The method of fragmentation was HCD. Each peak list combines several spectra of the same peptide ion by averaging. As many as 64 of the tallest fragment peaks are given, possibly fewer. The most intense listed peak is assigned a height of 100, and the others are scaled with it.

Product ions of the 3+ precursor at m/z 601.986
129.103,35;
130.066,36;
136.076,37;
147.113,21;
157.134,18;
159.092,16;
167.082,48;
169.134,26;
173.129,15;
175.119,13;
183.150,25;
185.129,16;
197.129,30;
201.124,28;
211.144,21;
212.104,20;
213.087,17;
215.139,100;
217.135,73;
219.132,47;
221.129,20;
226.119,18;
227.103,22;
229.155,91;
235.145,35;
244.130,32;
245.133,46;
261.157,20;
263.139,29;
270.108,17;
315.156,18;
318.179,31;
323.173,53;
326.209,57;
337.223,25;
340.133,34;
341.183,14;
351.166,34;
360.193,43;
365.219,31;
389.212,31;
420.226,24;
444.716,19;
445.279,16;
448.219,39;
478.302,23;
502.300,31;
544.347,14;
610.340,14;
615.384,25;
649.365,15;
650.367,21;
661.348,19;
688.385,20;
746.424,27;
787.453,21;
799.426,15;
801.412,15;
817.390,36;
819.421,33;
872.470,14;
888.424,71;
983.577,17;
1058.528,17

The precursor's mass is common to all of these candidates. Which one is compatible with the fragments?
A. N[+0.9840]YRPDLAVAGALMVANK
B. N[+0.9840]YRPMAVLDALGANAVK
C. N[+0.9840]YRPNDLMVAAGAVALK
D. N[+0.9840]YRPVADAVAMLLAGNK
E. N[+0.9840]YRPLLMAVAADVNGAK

It is D, N[+0.9840]YRPVADAVAMLLAGNK. Series b and y, matched ions: 4 for A, 2 for B, 1 for C, 11 for D and 3 for E.

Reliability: 99%
Assigned peaks: y1 at 147.11, y2 at 261.16, y3 at 318.18, y4 at 389.21, y5 at 502.30, y6 at 615.38, y7 at 746.42, b7 at 817.39, b8 at 888.42, b8++ at 444.72, b10 at 1058.53, y1-H2O at 129.10, y2-NH3 at 244.13, imm(Y) at 136.08